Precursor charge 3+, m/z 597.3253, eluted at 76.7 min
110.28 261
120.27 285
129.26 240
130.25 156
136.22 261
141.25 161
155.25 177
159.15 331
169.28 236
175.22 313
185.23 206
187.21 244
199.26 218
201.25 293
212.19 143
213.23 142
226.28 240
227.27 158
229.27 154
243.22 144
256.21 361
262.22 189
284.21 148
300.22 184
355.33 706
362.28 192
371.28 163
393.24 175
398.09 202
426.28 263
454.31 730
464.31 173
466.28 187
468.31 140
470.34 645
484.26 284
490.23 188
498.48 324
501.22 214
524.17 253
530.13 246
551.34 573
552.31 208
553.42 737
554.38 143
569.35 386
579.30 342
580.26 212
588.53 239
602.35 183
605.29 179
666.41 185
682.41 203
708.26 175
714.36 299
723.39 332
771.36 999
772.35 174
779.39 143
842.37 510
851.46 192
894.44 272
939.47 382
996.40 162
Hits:
#1 [+26.0157]-TQVVVLGAGPAGYSAAFR: 85%
Modifications: an acetaldehyde adduct on the N-terminus | Theoretical neutral mass: 1788.9523 Da | Mass error: +1.0 ppm | Intensity explained: 49% | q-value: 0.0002
Interpreted peaks: 120.27 = F immonium | 136.22 = Y immonium | 175.22 = y1 | 256.21 = b2 | 355.33 = b3 | 393.24 = y3 | 426.28 = b9^2 or a4 | 454.31 = b4 | 464.31 = y4 | 470.34 = y9^2 | 551.34 = y5 | 552.31 = y5+i | 553.42 = b5 | 554.38 = b5+i | 666.41 = b6 | 714.36 = y6 | 723.39 = b7 | 771.36 = y7 | 772.35 = y7+i | 842.37 = y8 | 851.46 = b9 | 939.47 = y9

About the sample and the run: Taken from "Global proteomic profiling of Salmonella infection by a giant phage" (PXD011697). The sample was obtained from Salmonella phage SPN3US. The sample: material: cells; medium: M9CA medium with glucose. Peptides were produced with trypsin as the protease. For these measurements the instrument was Orbitrap Fusion Lumos. The fragment scans are low resolution (about ±0.5 m/z).